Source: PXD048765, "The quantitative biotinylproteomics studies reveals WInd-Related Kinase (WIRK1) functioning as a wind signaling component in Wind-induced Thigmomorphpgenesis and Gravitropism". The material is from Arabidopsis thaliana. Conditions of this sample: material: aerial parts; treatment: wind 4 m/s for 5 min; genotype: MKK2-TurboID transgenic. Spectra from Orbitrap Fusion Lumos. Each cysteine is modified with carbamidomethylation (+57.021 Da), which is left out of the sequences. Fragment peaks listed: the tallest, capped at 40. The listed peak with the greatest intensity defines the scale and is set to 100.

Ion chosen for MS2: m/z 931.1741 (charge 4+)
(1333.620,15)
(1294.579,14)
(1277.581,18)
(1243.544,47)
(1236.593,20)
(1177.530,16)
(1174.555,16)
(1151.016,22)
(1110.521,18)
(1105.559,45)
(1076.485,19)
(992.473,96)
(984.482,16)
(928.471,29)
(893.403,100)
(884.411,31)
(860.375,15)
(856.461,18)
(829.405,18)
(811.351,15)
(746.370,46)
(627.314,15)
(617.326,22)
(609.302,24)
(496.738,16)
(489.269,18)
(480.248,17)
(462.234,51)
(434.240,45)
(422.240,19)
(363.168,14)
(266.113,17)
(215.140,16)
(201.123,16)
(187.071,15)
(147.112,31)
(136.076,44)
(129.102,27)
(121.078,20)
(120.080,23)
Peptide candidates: not identified
Measured neutral mass: 3720.667 Da